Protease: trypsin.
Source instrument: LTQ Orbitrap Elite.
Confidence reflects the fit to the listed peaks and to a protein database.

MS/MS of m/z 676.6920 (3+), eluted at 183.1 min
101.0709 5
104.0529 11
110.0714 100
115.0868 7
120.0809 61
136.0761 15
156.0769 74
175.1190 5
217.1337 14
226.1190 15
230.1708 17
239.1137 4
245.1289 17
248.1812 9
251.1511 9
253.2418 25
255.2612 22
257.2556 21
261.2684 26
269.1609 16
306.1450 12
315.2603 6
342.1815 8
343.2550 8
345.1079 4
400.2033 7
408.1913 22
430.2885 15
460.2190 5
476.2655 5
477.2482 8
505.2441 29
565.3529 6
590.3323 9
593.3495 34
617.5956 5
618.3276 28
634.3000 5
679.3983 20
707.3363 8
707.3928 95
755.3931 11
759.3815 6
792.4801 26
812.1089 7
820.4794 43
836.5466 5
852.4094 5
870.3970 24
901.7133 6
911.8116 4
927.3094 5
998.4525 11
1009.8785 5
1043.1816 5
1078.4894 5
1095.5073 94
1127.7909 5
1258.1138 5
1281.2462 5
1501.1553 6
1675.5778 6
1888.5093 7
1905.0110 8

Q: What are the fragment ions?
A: y1 +R = 175.12 | y4 +AVM = 476.27 | y6 +AC[+57.0215] = 707.34 | y7 +Y = 870.40 | y8 +Q = 998.45 | y9 +P = 1095.51 | b1 +[+229.1629]-L = 343.26 | b2 +S = 430.29 | b3 +Y = 593.35 | b4 +N = 707.39 | b5 +L = 820.48 | y9-NH3 = 1078.49 | a1 = 315.26 | a3 = 565.35 | a4 = 679.40 | a5 = 792.48 | PQYA internal = 460.22 | immonium Q = 101.07 | immonium M = 104.05 | immonium Y = 136.08 | cleaved tag = 230.17

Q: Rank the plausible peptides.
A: {"[+229.1629]-LSYNLIPQYAC[+57.0215]AVMR": 0.99}

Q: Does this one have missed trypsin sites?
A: Zero.

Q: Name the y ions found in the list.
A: y1, y4, y6, y7, y8 and y9.

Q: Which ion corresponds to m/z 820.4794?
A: The signal at m/z 820.4794 corresponds to b5, namely the first 5 residues (LSYNL), charge 1+.

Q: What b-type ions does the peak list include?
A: b1, b2, b3, b4 and b5.